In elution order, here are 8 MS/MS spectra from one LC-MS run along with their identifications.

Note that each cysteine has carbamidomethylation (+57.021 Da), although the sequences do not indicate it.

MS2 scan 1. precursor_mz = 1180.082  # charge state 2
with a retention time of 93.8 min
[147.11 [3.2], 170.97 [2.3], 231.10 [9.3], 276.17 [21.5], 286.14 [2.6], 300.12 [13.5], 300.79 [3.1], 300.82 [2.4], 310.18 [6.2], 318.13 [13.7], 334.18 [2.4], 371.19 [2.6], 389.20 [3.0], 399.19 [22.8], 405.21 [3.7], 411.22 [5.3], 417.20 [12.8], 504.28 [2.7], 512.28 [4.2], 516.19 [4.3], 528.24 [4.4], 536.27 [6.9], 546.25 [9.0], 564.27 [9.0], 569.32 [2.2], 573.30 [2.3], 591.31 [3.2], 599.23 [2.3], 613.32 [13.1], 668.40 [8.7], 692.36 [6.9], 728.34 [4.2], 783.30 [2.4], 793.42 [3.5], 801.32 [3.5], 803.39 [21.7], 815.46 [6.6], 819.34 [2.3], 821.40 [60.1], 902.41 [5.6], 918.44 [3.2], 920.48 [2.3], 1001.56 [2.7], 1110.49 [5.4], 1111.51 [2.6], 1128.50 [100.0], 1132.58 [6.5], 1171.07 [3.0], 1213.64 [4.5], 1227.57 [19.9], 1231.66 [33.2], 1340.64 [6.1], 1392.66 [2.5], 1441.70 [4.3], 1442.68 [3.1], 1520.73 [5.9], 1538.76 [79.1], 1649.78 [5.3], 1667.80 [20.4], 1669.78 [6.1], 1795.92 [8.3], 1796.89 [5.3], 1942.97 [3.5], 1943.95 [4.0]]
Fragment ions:
- 147.11: y(1) +K
- 310.18: y(2) +Y
- 411.22: y(3) +T
- 512.28: y(4) +T
- 613.32: y(5) +T
- 728.34: y(6) +D
- 902.41: y(8) +SS
- 1128.50: y(10) +PE
- 1227.57: y(11) +V
- 1340.64: y(12) +L
- 1441.70: y(13) +T
- 1538.76: y(14) +P
- 1667.80: y(15) +E
- 1795.92: y(16) +K
- 1942.97: y(17) +F
- 231.10: b(2) +TE
- 318.13: b(3) +S
- 417.20: b(4) +V
- 564.27: b(5) +F
- 692.36: b(6) +K
- 821.40: b(7) +E
- 1132.58: b(10) +PTL
- 1231.66: b(11) +V
- 1110.49: y(10)-18
- 1520.73: y(14)-18
- 1649.78: y(15)-18
- 300.12: b(3)-18
- 399.19: b(4)-18
- 546.25: b(5)-18
- 803.39: b(7)-18
- 1213.64: b(11)-18
- 389.20: a(4)
- 536.27: a(5)
- 1171.07: prec-18^2
- 276.17: internal FK
- 334.18: internal SVF
- 405.21: internal FKE
- 504.28: internal VFKE
- 516.19: internal PESSD
Peptide matches: {"TESVFKEPTLVPESSDTTTYK": "99%"}

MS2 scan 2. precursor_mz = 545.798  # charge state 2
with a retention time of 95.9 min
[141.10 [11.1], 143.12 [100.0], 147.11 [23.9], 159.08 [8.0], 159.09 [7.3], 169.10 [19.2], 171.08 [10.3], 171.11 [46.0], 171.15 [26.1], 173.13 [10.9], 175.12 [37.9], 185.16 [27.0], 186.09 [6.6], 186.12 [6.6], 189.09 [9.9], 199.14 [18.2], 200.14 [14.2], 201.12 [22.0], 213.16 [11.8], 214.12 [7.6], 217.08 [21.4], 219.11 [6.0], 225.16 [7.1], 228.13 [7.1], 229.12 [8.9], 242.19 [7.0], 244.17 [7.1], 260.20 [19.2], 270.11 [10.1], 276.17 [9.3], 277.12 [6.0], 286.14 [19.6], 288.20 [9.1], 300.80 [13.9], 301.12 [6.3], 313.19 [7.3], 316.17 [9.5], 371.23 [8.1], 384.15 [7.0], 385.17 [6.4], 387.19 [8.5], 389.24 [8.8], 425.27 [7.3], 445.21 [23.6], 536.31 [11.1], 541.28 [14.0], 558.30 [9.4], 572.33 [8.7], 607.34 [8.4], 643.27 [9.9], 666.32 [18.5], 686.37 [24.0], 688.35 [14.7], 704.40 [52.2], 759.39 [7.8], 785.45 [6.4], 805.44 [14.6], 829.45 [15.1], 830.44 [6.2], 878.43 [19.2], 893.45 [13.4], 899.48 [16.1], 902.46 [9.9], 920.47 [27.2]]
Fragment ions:
- 147.11: y(1) +K
- 260.20: y(2) +L
- 389.24: y(3) +E
- 536.31: y(4) +F
- 607.34: y(5) +A
- 704.40: y(6) +P
- 805.44: y(7) +T
- 920.47: y(8) +D
- 171.11: b(2) +GL
- 286.14: b(3) +D
- 387.19: b(4) +T
- 242.19: y(2)-18
- 371.23: y(3)-18
- 902.46: y(8)-18
- 143.12: a(2)
- 316.17: internal PAF
- 385.17: internal DTPA
- 445.21: internal PAFE
Peptide matches: {"GLDTPAFELK": "90%"}

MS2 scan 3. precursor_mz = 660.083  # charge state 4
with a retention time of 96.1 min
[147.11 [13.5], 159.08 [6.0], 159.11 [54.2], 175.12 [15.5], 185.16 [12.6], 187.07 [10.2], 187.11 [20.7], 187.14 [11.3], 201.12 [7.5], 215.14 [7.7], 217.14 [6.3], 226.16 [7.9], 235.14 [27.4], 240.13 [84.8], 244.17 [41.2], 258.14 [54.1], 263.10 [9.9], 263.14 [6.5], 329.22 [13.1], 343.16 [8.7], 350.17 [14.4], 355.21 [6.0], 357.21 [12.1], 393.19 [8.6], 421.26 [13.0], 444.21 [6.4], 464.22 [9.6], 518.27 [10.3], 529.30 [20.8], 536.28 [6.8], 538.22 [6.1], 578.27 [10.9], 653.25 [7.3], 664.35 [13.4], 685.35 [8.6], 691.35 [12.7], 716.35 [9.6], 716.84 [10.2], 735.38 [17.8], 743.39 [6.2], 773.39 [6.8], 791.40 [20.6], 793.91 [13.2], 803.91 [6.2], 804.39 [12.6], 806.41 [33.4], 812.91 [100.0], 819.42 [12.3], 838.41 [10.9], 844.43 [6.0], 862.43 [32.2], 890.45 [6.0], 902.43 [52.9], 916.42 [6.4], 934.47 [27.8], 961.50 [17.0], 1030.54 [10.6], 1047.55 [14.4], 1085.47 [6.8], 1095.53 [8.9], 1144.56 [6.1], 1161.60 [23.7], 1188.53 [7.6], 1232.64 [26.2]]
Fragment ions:
- 147.11: y(1) +K
- 355.21: y(3) +HA
- 518.27: y(4) +Y
- 902.43: y(8)
- 1030.54: y(9) +K
- 743.39: y(13)^2
- 793.91: y(14)^2 +T
- 1144.56: y(21)^2
- 187.11: b(2) +SV
- 350.17: b(3) +Y
- 201.12: y(2)-17
- 159.11: a(2)
Peptide matches: {"SVYVGEETSVTLNDLKPATDYHAK": "90%"}
Likely interfering peptide: KETAVFDAVMICSGHHVYPHLPK/4 at m/z 659.83, with y(2) 244.17, b(2) 258.14, b(5) 529.30, b(7) 791.40, b(8) 862.43, b(9) 961.50

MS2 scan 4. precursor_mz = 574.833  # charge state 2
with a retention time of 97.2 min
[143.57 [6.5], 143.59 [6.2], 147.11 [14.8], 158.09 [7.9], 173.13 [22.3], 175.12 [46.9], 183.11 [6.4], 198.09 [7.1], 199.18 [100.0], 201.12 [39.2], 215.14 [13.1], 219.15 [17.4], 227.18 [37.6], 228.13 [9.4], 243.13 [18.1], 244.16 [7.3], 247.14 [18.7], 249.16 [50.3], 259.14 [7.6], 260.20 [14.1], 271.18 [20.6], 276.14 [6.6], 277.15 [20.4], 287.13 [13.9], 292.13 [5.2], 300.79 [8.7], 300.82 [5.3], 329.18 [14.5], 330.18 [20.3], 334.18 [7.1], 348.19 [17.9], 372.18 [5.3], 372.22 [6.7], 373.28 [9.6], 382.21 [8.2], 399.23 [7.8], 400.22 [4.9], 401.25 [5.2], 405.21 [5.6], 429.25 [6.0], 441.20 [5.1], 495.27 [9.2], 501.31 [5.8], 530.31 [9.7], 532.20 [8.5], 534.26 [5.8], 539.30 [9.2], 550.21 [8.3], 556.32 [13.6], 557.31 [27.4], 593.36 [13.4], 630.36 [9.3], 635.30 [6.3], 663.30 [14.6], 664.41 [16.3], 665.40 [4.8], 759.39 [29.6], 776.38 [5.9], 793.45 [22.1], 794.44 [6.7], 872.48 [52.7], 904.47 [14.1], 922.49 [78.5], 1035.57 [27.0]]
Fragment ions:
- 147.11: y(1) +K
- 260.20: y(2) +I
- 373.28: y(3) +L
- 593.36: y(5) +GY
- 664.41: y(6) +A
- 793.45: y(7) +E
- 922.49: y(8) +E
- 1035.57: y(9) +L
- 227.18: b(2) +IL
- 776.38: b(7)
- 904.47: y(8)-18
- 199.18: a(2)
- 292.13: internal AGY
- 334.18: internal GYL
- 372.18: internal LEE
- 405.21: internal AGYL
Peptide matches: {"ILEEAGYLIK": "99%"}

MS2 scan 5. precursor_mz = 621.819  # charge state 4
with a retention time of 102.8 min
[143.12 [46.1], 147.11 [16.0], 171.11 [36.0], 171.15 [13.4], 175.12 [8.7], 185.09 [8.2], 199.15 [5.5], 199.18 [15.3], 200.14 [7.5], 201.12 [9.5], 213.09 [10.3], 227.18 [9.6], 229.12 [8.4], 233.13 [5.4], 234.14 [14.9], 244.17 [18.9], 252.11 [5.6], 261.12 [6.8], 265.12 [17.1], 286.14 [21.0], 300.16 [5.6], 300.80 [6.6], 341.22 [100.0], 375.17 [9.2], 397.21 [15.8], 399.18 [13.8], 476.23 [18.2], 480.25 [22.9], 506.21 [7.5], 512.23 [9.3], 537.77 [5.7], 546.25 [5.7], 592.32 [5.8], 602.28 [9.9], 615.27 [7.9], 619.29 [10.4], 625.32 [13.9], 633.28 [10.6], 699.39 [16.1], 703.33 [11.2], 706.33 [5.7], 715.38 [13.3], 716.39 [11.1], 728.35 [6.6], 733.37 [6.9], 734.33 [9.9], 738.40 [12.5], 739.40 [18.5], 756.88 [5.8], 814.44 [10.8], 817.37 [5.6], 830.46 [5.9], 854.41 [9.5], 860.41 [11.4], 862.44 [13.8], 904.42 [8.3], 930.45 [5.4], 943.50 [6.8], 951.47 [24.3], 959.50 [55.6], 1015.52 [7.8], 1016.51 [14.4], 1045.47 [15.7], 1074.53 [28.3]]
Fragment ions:
- 147.11: y(1) +K
- 234.14: y(2) +S
- 397.21: y(3) +Y
- 512.23: y(4) +D
- 625.32: y(5) +L
- 738.40: y(6) +L
- 399.18: b(3) +FNH
- 546.25: b(4) +F
- 633.28: b(5) +S
- 860.41: b(7) +LN
- 615.27: b(5)-18
- 728.35: b(6)-18
Peptide matches: {"FNHFSLNLNTNHGHILLDYSK": "99%"}

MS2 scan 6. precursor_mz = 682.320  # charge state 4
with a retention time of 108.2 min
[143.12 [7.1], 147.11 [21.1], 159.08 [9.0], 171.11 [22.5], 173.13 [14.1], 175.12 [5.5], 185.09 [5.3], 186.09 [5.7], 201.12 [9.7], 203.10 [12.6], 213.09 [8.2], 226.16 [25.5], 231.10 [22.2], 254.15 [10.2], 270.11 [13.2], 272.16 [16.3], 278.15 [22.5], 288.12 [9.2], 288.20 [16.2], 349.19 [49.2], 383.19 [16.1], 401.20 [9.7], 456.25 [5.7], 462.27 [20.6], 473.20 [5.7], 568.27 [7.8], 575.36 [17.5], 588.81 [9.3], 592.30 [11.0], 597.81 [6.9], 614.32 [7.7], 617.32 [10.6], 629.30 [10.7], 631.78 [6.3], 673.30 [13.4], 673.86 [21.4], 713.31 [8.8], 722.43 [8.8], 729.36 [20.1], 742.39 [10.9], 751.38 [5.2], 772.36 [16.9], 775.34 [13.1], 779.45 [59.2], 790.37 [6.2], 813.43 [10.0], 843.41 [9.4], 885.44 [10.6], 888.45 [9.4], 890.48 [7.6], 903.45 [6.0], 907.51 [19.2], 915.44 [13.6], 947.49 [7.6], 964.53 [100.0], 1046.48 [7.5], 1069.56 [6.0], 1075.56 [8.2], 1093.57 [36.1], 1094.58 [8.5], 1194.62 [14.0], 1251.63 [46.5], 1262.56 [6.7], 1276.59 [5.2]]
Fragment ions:
- 175.12: y(1) +R
- 592.30: y(5)
- 729.36: y(6) +H
- 915.44: y(7) +W
- 1046.48: y(8) +M
- 1262.56: y(10) +SE
- 631.78: y(10)^2
- 713.31: y(11)^2 +Y
- 159.08: b(2) +GT
- 629.30: b(6)
- 742.39: b(7) +L
- 813.43: b(8) +A
- 1276.59: b(23)^2
Peptide matches: {"GTHYGLLANSSSIYSEMWHTQSTR": "90%"}
Likely interfering peptide: IGTEGQGFLIAMK/2 at m/z 682.87, with y(1) 147.11, b(2) 171.11, b(3) 272.16, y(2) 278.15, y(3) 349.19, b(4) 401.20, y(4) 462.27, y(5) 575.36, y(6) 722.43, y(7) 779.45, b(8) 790.37, b(9) 903.45, y(8) 907.51, y(9) 964.53, y(10) 1093.57, y(11) 1194.62, y(12) 1251.63

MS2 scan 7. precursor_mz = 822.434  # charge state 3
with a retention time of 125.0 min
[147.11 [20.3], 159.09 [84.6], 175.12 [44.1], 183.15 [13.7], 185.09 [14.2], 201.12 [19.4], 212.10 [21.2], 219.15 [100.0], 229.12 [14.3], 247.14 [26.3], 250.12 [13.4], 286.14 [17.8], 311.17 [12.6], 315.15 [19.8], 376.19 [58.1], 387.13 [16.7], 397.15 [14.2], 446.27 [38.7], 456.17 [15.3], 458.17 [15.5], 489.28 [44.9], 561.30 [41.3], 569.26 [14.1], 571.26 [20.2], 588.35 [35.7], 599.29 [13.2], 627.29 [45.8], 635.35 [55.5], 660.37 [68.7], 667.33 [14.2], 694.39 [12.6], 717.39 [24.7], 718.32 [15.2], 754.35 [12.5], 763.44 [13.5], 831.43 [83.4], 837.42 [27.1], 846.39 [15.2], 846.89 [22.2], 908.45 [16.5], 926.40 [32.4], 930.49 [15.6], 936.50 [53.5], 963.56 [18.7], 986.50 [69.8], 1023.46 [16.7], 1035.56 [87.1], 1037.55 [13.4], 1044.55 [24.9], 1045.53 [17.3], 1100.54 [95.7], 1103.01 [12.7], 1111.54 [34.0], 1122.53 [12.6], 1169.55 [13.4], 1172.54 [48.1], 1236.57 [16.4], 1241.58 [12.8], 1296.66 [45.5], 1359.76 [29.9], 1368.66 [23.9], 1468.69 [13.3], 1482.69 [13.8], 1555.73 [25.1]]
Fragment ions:
- 175.12: y(1) +R
- 635.35: y(5)
- 763.44: y(6) +K
- 963.56: y(8) +SI
- 1359.76: y(12)
- 212.10: b(2) +NP
- 456.17: b(4) +ED
- 569.26: b(5) +L
- 159.09: imm W
Peptide matches: {"NPEDLIWHTPEGISIKPLYSR": "90%"}
Likely interfering peptide: LNDHFPLVVWQTGSGTQTNM(+15.99)NVNEVISNR/4 at m/z 822.40, with y(3) 376.19, y(4) 489.28, y(5) 588.35, b(5) 627.29, y(6) 717.39, y(7) 831.43, b(7) 837.42, b(8) 936.50, b(9) 1035.56

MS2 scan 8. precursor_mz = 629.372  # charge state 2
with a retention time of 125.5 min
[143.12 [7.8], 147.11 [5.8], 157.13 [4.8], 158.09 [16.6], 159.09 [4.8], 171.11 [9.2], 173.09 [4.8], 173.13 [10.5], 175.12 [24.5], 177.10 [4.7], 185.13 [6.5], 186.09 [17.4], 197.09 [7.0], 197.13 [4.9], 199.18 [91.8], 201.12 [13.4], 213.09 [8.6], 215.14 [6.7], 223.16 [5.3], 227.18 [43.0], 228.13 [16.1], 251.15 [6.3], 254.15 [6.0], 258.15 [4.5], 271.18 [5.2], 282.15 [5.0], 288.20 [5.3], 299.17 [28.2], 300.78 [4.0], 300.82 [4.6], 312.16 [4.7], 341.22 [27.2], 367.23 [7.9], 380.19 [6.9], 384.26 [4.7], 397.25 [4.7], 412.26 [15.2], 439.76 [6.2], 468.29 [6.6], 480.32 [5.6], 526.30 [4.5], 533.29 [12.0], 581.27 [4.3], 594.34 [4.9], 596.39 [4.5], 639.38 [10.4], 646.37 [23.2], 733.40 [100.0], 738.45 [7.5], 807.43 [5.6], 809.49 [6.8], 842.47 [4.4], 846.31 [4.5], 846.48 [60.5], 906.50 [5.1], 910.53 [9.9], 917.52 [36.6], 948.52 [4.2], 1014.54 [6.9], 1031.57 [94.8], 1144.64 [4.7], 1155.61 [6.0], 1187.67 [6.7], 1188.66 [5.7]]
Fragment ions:
- 175.12: y(1) +R
- 288.20: y(2) +I
- 533.29: y(4) +NM
- 646.37: y(5) +L
- 733.40: y(6) +S
- 846.48: y(7) +L
- 917.52: y(8) +A
- 1031.57: y(9) +N
- 1144.64: y(10) +L
- 227.18: b(2) +LL
- 341.22: b(3) +N
- 412.26: b(4) +A
- 158.09: y(1)-17
- 271.18: y(2)-17
- 1014.54: y(9)-17
- 199.18: a(2)
- 384.26: a(4)
- 157.13: internal AL-28
- 173.13: internal LS-28
- 185.13: internal AL
- 186.09: internal NA
- 201.12: internal LS
- 228.13: internal LN
- 299.17: internal LNA
Peptide matches: {"LLNALSLNMIR": "99%"}
Likely interfering peptide: LIDLHTNVATAVLEHIK/3 at m/z 629.70, with y(1) 147.11, y(3) 397.25, y(4) 526.30, y(5) 639.38, y(6) 738.45, b(7) 807.43, y(7) 809.49, y(8) 910.53

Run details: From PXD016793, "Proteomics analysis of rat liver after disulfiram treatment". Organism(s): Rattus norvegicus. Liver homogenized in sodium deoxycholate buffer, reduced/alkylated (TCEP, chloroacetamide), trypsin digested, SDB-RPS StageTip cleanup; nanoLC C18 120 min gradient, Q Exactive HF-X DDA top20 HCD positive mode; MaxQuant LFQ. Digestion of the proteins employed trypsin. The experiment used HCD for fragmentation.